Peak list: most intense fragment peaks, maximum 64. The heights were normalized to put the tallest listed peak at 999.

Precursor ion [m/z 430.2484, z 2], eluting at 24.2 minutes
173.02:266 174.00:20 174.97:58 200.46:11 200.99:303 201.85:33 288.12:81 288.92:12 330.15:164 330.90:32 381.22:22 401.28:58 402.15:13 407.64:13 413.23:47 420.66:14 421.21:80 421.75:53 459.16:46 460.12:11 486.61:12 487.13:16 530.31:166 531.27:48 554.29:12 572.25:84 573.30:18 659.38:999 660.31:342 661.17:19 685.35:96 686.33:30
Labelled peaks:
  459.16 y(4)
  530.31 y(5)
  659.38 y(6)
  200.99 b(2)
  330.15 b(3)
  401.28 b(4)
  173.02 a(2)
  572.25 a(6)
  685.35 a(7)
  421.21 precursor-H2O++
  402.15 b(4) 13C
  460.12 y(4) 13C
  531.27 y(5) 13C
  660.31 y(6) 13C
Best hit: ISEAQAIK (prob. 0.80)

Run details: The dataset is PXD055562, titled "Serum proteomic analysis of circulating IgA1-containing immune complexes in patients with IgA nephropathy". Derived from Homo sapiens. Conditions of this sample: material: blood serum; extract: monomeric IgA1 fraction. The sample was digested using trypsin. Spectra from LTQ Orbitrap Velos. Expect fragment mass errors of up to 0.5 m/z.